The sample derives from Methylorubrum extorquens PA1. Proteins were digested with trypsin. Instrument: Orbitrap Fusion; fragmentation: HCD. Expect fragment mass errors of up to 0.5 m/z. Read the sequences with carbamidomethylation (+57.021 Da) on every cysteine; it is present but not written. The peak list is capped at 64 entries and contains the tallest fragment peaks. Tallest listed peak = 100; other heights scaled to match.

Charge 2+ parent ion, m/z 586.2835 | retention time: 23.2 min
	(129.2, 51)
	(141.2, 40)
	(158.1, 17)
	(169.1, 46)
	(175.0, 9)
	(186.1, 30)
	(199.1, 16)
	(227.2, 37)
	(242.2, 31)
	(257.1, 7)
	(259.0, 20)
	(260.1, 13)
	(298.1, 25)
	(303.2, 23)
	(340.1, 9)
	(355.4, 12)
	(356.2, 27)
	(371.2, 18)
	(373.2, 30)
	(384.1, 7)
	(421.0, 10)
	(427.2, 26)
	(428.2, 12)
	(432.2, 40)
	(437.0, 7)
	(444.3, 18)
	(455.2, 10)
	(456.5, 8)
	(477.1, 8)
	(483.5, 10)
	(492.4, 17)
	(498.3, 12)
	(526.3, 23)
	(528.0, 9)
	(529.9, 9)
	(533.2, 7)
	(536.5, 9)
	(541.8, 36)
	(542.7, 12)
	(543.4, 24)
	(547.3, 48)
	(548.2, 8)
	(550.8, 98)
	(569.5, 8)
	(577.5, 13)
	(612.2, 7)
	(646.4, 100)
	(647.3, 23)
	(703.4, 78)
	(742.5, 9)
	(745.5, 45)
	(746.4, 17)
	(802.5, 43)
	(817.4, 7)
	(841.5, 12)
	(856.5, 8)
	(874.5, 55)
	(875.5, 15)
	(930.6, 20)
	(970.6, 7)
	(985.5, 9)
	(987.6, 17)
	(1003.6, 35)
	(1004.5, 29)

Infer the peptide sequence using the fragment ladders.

Neutral precursor mass: 1170.552 Da, from m/z 586.2835 at charge 2+.

y-ion series, C-terminus onward, starting at 19.018 (water plus a proton):
y1 175.0: +156.0 = R
y2 303.2: +128.2 = K/Q
y3 432.2: +129.0 = E
y4 547.3: +115.1 = D
y5 646.4: +99.1 = V
y6 745.5: +99.1 = V
y7 874.5: +129.0 = E
y8 1003.6: +129.1 = E
MH+ - last y ion: 168.0 = a gap consistent with A + P

b ions in order from the N-terminus, measured from a proton (1.007):
b2 169.1: +168.1 = a gap consistent with A + P
b3 298.1: +129.0 = E
b4 427.2: +129.1 = E
b5 526.3: +99.1 = V

These steps get as far as [168.1]EEVVDE(K/Q)R, leaving the gaps open.

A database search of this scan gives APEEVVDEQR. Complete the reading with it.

AP accounts for the 168.1 gap (calc. 168.090).
The peptide's calculated mass is 1170.552 Da.

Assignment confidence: high
Explained peaks:
175.0 → y1
303.2 → y2
432.2 → y3
547.3 → y4
646.4 → y5
745.5 → y6
373.2 → y6++
874.5 → y7
1003.6 → y8
550.8 → y9++
169.1 → b2
298.1 → b3
427.2 → b4
526.3 → b5
158.1 → y1-NH3
856.5 → y7-H2O
985.5 → y8-H2O
141.2 → a2
577.5 → p-H2O++
548.2 → y4 13C
647.3 → y5 13C
746.4 → y6 13C
875.5 → y7 13C
1004.5 → y8 13C